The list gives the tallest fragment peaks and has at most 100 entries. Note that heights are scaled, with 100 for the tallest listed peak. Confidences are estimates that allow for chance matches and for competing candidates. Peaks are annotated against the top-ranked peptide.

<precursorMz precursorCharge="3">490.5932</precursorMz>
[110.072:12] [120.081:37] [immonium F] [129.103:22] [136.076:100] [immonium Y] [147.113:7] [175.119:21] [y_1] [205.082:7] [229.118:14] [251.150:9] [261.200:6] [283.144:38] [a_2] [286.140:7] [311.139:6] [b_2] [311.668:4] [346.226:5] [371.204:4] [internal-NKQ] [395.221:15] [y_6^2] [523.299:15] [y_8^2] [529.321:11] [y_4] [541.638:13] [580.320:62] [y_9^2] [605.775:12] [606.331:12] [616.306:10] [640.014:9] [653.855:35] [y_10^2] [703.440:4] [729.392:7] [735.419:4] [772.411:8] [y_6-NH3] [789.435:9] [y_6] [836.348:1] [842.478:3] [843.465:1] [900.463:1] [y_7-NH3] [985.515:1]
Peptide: YFNKQPYPTRR - confident
Molecular formula: C68H100N20O17; Share of listed intensity explained: 68%; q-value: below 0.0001; Order not shown by the fragments: K4-Q5, P6-Y7, P8-R10

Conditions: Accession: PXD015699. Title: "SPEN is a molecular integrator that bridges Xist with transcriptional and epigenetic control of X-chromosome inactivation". The sample was taken from Mus musculus. The sample: material: nuclear extract; extract: GFP-trap immunoprecipitate. Protein cleavage by trypsin. MS2 spectra: HCD, acquired on Q Exactive HF-X.